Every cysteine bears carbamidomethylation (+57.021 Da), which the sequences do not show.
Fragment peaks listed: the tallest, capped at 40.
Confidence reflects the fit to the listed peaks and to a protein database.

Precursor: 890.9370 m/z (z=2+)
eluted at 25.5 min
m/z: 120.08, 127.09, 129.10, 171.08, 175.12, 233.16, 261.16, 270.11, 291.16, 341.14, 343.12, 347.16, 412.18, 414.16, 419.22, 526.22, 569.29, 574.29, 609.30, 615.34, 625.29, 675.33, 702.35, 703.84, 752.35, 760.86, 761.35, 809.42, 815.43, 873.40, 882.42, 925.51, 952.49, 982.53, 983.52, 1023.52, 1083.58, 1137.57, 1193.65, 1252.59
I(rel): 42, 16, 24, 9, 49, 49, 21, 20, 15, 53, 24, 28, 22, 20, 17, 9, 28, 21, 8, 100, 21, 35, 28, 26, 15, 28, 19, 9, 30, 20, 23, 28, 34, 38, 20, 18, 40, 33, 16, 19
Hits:
- FINGPN[+0.9840]NAHIQQVGDR (confidence 98%)
Modifications: deamidation on N6 | Elemental formula: C76H117N25O25 | Calculated monoisotopic mass: 1779.8652 Da | Intensity explained: 51% | Residues the ladder does not order: F1-I2, Q12-V13, G14-D15
Peak identities: 175.12 y1+; 233.16 a2+; 120.08 immonium F; 675.33 y12++; 952.49 y8+; 1137.57 y10+; 815.43 y7+; 347.16 y3+; 760.86 y14++; 569.29 y10++; 702.35 y6+; 703.84 y13++; 882.42 parent-NH3++; 261.16 b2+; 574.29 y5+; 270.11 int. GPN[+0.9840]; 1252.59 y11+; 1023.52 y9+; 752.35 y14-NH3++

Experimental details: Species: Homo sapiens. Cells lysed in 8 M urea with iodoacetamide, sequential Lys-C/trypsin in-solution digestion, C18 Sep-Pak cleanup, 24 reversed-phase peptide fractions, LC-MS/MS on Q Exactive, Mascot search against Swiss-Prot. Conditions of this sample: run type: fraction series; strain: MHCC97H; material: cells; health: hepatocellular carcinoma; method: Q Exactive, data-dependent LC-MS/MS. Method used for fragmentation: HCD.